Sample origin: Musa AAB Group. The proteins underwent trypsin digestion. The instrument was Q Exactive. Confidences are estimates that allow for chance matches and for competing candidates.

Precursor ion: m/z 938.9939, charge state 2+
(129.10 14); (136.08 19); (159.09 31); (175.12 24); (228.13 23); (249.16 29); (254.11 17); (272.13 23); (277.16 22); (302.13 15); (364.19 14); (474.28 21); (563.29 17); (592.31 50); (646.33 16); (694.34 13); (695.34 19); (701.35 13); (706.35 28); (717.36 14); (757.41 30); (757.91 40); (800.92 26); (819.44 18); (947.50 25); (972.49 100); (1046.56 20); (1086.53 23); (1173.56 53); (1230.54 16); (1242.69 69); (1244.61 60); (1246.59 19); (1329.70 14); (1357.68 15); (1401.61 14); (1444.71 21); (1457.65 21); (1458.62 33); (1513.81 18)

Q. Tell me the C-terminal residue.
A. That is lysine (K).

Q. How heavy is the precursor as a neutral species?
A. Evaluating 2 × (m/z − 1.00728) gives 1875.973 Da.

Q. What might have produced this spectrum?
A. LYSPSSPVVQLNPSNFK (prob. 99%)

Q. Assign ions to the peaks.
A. y5 = 592.31 | y6 = 706.35 | y7 = 819.44 | y8 = 947.50 | y9 = 1046.56 | y11 = 1242.69 | y12 = 1329.70 | y14 = 1513.81 | y14²⁺ = 757.41 | y15²⁺ = 800.92 | b2 = 277.16 | b3 = 364.19 | y1-H2O = 129.10 | a2 = 249.16 | imm(Y) = 136.08 | y14²⁺ isotope = 757.91

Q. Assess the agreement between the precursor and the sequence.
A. The error is +0.1 ppm, given a calculated m/z of 938.9938.

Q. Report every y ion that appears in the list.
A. y5, y6, y7, y8, y9, y11, y12, y14 and y15.